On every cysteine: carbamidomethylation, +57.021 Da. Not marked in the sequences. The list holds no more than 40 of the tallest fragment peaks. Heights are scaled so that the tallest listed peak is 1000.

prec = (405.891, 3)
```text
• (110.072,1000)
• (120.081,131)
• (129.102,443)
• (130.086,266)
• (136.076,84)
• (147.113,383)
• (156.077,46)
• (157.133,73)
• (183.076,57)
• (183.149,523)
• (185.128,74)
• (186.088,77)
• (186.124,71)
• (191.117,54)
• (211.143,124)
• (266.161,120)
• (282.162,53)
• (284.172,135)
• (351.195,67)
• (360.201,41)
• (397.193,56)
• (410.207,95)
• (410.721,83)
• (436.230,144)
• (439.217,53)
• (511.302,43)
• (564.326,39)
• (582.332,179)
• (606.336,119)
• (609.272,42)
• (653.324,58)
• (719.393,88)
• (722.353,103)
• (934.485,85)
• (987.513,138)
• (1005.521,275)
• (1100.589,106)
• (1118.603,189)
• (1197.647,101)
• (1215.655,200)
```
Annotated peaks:
immonium H 110.072
y(1)-H2O 129.102
y(1)-NH3 130.086
y(1) 147.113
internal LA-CO 157.133
a(2) 183.149
internal LA 185.128
internal AN 186.088
b(2) 211.143
y(2)-H2O 266.161
y(2) 284.172
y(6)++ 360.201
b(8)++ 410.207
y(7)++ 410.721
internal HANI 436.230
y(4) 511.302
y(5) 582.332
y(6) 719.393
y(8) 934.485
y(9)-H2O 987.513
y(9) 1005.521
y(10)-H2O 1100.589
y(10) 1118.603
parent 1215.655
Putative peptide: PLANTHANIHK
Reliability: 99%
Next best: n/a
Modified residues: none; Molecular formula: C53H86N18O15; Monoisotopic mass: 1214.6520 Da; Neutral mass: 1214.651 Da

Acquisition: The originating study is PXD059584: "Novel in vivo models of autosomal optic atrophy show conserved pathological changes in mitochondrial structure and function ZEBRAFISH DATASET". This sample is of Danio rerio origin. Sample details: material: larval heads. The proteins had been digested by trypsin. Source instrument: Q Exactive. Fragment peaks have been charge-reduced to 1+ wherever their charge could be determined.